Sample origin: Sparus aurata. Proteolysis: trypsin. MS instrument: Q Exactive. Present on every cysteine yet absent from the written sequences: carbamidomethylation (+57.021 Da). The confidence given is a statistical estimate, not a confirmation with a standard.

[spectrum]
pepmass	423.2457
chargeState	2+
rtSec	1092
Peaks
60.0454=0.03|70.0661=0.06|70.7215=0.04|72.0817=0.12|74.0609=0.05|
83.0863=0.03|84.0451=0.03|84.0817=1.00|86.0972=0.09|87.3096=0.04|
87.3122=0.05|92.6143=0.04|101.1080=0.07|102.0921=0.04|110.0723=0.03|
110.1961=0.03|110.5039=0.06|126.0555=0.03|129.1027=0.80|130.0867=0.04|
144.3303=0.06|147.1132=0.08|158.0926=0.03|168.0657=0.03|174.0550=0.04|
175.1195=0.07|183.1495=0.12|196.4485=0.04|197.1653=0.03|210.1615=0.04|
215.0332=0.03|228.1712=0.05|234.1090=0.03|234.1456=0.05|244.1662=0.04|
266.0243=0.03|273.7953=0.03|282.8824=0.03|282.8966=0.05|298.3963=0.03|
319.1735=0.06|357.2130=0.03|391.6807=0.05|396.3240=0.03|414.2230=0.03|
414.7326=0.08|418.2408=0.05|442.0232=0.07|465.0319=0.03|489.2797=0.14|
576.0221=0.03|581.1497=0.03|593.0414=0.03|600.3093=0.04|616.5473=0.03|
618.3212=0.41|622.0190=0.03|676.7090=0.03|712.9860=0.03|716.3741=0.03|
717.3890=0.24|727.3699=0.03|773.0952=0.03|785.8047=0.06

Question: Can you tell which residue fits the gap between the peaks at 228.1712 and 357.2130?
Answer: gap=129.0418; residue=glutamate (E); residue mass=129.0426

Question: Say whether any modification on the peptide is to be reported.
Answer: No modification to report.

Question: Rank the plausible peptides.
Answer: KVEAVGSR
Match confidence: firm

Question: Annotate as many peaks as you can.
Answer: 175.1195 (y1), 319.1735 (y3), 418.2408 (y4), 489.2797 (y5), 618.3212 (y6), 717.3890 (y7), 228.1712 (b2), 357.2130 (b3), 158.0926 (y1-NH3), 600.3093 (y6-H2O), 210.1615 (b2-H2O), 101.1080 (a1), 414.7326 (precursor-NH3 2+), 60.0454 (immonium S), 72.0817 (immonium V), 84.0451 (immonium E-H2O), 84.0817 (immonium K-NH3)

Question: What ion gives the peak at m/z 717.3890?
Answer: m/z 717.3890 corresponds to y7, i.e. the last 7 residues (VEAVGSR), charge 1+.

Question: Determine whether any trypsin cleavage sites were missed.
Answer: The peptide has 1, after K1.

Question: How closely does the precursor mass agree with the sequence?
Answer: theoretical_mz=423.2456; error=+0.2 ppm.

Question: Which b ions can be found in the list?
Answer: b2 and b3.